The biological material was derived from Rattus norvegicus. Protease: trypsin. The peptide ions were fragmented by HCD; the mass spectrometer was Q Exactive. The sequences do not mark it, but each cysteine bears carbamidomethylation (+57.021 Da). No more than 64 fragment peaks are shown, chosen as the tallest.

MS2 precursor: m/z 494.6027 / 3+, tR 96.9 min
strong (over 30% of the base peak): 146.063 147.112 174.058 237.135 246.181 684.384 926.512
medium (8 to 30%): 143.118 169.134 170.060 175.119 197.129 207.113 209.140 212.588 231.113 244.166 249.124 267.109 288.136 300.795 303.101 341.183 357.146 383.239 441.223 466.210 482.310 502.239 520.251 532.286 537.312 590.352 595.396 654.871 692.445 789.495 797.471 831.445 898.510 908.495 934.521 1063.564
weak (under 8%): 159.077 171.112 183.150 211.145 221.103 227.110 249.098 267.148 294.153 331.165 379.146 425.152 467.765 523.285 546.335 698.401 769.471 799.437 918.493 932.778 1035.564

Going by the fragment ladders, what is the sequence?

Precursor neutral mass is 1480.786 Da (m/z 494.6027, charge state 3+).

Reading from the C-terminal end, the y series starts at water plus a proton (19.018):
y1 147.112: +128.094 = K
y2 246.181: +99.069 = V
y3 383.239: +137.058 = H
y4 482.310: +99.071 = V
y5 595.396: +113.086 = L/I
y6 692.445: +97.049 = P
y7 789.495: +97.050 = P
What is left from the last y ion to MH+: 692.30 = residues left unassigned

b series, read from the N-terminus, beginning at a proton (1.007):
b1 174.058: +173.051 = M with the terminal +42.01
b2 303.101: +129.043 = E

From b 303.101, y 789.495 and the neutral mass: 390.20 = residues left unassigned

Reading, N- to C-terminus: (ac)-ME<390.20>PPLVHVK (unresolved stretches are given as masses). Read L as L or I.

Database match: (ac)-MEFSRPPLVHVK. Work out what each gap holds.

Gap 390.20 -> FSR (390.202)
Peptide mass: 1480.786 Da (calculated).

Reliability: confident, 99%
Peak identities: a1 146.06, b1 174.06, y2 246.18, y1 147.11, y3 383.24, y4 482.31, y10 2+ 590.35, y11 2+ 654.87, y7 789.50, b2 303.10, EFSR internal 520.25, y6 692.45, y5 595.40